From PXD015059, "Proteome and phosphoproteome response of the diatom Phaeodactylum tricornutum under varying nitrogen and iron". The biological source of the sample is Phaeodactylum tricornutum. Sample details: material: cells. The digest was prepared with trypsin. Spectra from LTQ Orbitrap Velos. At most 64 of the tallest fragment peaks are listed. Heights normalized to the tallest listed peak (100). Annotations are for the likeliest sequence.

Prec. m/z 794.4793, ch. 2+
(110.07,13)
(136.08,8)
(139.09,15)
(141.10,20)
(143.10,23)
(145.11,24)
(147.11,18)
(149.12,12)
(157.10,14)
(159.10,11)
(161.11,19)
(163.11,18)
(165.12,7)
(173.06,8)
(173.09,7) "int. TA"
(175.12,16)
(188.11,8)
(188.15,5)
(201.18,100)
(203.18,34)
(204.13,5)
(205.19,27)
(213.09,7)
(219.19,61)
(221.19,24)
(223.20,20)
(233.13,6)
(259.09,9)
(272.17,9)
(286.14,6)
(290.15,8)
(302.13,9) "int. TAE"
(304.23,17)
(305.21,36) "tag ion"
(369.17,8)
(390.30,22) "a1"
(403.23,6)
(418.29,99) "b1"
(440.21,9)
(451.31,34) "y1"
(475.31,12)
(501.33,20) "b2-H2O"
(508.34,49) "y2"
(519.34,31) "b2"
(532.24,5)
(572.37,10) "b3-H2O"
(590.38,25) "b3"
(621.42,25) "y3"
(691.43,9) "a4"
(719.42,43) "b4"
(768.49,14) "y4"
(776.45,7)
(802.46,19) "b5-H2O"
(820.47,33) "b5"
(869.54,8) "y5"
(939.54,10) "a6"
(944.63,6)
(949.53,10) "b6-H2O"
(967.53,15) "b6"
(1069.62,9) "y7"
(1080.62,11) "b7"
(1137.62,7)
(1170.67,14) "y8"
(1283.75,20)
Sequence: (+304.21)-LTAETFLGK(+304.21), 0.99
Elemental formula: C59[13C]14H122N16[15N]2O20
Intensity explained: 46%
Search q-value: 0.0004
Protein match: BiP (Q41074)
Protein's organism: Phaeodactylum tricornutum
Precursor neutral mass: 1586.944 Da
Order not fixed by the main ion series: none